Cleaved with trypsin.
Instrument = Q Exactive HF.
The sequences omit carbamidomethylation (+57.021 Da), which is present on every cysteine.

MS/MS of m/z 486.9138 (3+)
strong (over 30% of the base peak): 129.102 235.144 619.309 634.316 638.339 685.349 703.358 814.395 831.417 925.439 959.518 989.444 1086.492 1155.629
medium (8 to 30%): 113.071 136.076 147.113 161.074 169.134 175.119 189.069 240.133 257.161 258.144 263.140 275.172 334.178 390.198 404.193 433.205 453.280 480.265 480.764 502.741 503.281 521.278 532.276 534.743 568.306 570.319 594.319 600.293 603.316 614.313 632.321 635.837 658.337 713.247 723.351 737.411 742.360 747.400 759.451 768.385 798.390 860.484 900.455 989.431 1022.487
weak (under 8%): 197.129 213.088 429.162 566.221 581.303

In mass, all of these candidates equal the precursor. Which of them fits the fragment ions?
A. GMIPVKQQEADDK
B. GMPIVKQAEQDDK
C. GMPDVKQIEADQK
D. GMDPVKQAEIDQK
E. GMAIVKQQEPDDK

(D)
Matched b and y ion counts: 3 for A, 3 for B, 9 for C, 12 for D and 3 for E.

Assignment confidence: 0.99
Fragment annotation:
y1-H2O+	129.102
y1+	147.113
a2+	161.074
b2+	189.069
y2-H2O+	257.161
y2-NH3+	258.144
y2+	275.172
y3+	390.198
int. PVKQ	453.280
y8++	480.265
y8++ 13C	480.764
y4+	503.281
y9-NH3++	521.278
y5-H2O+	614.313
y5+	632.321
y11++	635.837
y6-H2O+	685.349
y6+	703.358
y7-NH3+	814.395
y7+	831.417
y8+	959.518
y10+	1155.629